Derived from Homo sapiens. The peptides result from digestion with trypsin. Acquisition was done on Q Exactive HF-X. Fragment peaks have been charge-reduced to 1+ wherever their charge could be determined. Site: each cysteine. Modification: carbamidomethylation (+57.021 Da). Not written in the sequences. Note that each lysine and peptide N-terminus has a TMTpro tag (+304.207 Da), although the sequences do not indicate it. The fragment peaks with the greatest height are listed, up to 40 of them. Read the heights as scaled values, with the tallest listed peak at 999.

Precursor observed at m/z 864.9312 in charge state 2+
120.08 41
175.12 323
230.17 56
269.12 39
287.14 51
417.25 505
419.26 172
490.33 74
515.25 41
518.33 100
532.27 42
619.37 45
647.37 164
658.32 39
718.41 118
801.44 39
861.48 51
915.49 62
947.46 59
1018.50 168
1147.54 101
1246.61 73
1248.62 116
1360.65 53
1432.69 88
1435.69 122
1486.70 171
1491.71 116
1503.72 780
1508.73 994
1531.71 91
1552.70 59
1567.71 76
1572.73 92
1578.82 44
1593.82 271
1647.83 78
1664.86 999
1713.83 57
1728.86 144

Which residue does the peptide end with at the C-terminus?
Arginine, R.

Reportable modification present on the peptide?
Yes: oxidation on M5.

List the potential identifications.
NVEAM[+15.9949]NFADIER (confidence 0.99)

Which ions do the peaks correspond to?
417.25 y3, 175.12 y1, 419.26 b1, 1018.50 y9-CH4SO, 647.37 b3, 1728.86 p, 718.41 b4, 1248.62 b9-CH4SO, 1147.54 y10-CH4SO, 518.33 b2, 490.33 a2, 1246.61 y11-CH4SO, 915.49 b6-CH4SO, 947.46 y8-CH4SO, 287.14 y2-NH3, 619.37 a3, 532.27 y4, 120.08 immonium F, 515.25 y4-NH3, 801.44 b5-CH4SO